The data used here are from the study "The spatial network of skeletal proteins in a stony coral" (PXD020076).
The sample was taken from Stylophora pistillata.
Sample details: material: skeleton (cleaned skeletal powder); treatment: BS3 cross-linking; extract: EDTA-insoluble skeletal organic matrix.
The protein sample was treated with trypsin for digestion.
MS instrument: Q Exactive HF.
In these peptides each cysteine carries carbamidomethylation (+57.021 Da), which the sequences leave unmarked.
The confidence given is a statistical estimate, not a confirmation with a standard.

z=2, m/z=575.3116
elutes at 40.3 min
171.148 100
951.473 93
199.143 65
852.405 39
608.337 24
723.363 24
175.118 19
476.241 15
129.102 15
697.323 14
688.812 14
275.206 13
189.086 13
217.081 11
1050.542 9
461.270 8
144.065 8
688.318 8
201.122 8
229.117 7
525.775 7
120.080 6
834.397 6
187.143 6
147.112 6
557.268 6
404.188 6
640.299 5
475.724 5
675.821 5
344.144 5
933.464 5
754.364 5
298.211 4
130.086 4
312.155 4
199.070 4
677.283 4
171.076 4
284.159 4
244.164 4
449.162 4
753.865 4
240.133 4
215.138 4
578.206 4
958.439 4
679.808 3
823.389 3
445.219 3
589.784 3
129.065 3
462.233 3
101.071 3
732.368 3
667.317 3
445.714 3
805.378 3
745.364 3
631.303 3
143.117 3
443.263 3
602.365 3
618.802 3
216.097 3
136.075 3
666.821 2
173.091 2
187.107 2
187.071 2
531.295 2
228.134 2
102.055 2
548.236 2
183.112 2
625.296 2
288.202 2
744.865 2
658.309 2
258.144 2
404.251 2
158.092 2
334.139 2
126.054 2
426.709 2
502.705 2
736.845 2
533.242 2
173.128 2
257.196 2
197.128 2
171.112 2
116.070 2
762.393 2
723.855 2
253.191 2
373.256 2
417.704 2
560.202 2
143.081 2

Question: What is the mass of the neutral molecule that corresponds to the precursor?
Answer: 1148.609 Da; that is (m/z − 1.00728) times 2.

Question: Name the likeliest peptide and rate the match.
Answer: VVVEDFGEKK (confidence 0.99)

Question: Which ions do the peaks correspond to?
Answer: 147.11 [y1] | 275.21 [y2] | 404.25 [y3] | 461.27 [y4] | 608.34 [y5] | 723.36 [y6] | 852.41 [y7] | 426.71 [y7^2+] | 951.47 [y8] | 476.24 [y8^2+] | 1050.54 [y9] | 525.78 [y9^2+] | 199.14 [b2] | 298.21 [b3] | 129.10 [y1-H2O] | 130.09 [y1-NH3] | 257.20 [y2-H2O] | 443.26 [y4-H2O] | 834.40 [y7-H2O] | 417.70 [y7-H2O^2+] | 933.46 [y8-H2O] | 171.15 [a2] | 187.07 [internal-GE] | 201.12 [internal-VE-CO] | 229.12 [internal-VE] | 240.13 [internal-EK-H2O] | 258.14 [internal-EK] | 334.14 [internal-FGE] | 344.14 [internal-VED] | 449.16 [internal-EDFG] | 462.23 [internal-FGEK] | 102.06 [imm E] | 120.08 [imm F]

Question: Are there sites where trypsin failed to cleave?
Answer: Yes: after K9 (1 in all).

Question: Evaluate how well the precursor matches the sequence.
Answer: The deviation from the calculated m/z of 575.3111 is +0.8 ppm.

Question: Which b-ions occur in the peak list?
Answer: b2 and b3.